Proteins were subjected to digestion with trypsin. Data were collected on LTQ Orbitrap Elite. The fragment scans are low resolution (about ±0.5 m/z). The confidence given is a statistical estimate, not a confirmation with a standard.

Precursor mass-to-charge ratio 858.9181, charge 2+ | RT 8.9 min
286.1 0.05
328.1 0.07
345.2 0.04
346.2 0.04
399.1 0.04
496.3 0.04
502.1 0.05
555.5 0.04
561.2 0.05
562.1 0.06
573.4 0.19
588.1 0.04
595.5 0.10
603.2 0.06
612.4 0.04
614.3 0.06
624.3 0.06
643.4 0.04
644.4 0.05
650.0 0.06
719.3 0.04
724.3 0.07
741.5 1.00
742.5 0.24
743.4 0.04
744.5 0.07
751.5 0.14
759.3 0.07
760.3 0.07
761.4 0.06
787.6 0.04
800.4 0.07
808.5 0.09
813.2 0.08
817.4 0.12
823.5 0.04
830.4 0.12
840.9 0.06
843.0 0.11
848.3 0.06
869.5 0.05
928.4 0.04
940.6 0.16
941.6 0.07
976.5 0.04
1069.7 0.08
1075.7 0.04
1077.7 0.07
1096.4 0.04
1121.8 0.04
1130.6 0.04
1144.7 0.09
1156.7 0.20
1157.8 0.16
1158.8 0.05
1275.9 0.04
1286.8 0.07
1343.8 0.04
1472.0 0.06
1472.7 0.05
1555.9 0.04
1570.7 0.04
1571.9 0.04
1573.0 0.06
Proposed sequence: SESQESEAKPAPTEVK (0.99)
PTMs: none; Calculated monoisotopic mass: 1715.8214 Da; Explained intensity: 51%; Cleavages seen: 9 of 15; Measured neutral mass: 1715.822 Da; Order taken from the database: S1-Q4, P12-V15
Fragment ions:
* 286.1 = b3-H2O
* 561.2 = b5
* 573.4 = y5
* 643.4 = y12^2
* 644.4 = y6
* 741.5 = y7
* 742.5 = y7 isotope
* 759.3 = b7-H2O
* 830.4 = b8-H2O
* 848.3 = b8
* 940.6 = y9
* 941.6 = y9 isotope
* 976.5 = b9
* 1069.7 = y10
* 1144.7 = b11
* 1156.7 = y11
* 1157.8 = y11 isotope
* 1570.7 = b15
* 1571.9 = b15 isotope